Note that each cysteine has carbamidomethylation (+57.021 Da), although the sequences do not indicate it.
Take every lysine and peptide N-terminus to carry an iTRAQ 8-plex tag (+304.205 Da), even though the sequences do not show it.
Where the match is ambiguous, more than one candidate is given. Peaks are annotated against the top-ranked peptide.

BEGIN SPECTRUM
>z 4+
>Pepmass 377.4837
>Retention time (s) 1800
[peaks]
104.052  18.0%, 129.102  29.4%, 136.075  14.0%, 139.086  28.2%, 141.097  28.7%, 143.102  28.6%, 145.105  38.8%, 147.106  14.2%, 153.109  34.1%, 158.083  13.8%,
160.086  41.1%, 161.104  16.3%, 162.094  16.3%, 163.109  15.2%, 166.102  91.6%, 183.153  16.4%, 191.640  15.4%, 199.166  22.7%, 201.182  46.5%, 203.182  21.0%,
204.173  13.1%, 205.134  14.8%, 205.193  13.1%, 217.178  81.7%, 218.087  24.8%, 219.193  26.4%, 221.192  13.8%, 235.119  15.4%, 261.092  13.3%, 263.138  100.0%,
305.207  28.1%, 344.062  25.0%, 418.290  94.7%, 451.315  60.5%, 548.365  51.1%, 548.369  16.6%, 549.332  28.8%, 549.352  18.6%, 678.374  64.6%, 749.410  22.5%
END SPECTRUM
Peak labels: 451.32 -> y1 +K, 548.37 -> y2 +P, 418.29 -> b1 +I, 549.33 -> b2 +M, 678.37 -> b3 +E, 749.41 -> b4 +A, 104.05 -> imm. M
Best candidate: IMEAPIPK - 0.99
Modifications: only the fixed ones
Elemental formula: C55[13C]14H119N15[15N]2O17S
Theoretical neutral mass: 1505.9101 Da
Error: -2.9 ppm
Explained intensity: 24%
Backbone bonds with an ion: 6 of 7
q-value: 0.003
Source protein: High mobility group nucleosome-binding domain-containing protein 5 (Hmgn5, Q9JL35)
Species: Mus musculus
Observed mass: 1505.906 Da

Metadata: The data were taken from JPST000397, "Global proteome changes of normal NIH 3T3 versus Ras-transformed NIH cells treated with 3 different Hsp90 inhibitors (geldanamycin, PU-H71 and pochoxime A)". The sample was prepared from Mus musculus. The enzyme used for digestion was trypsin. The measurements were made on TripleTOF 5600.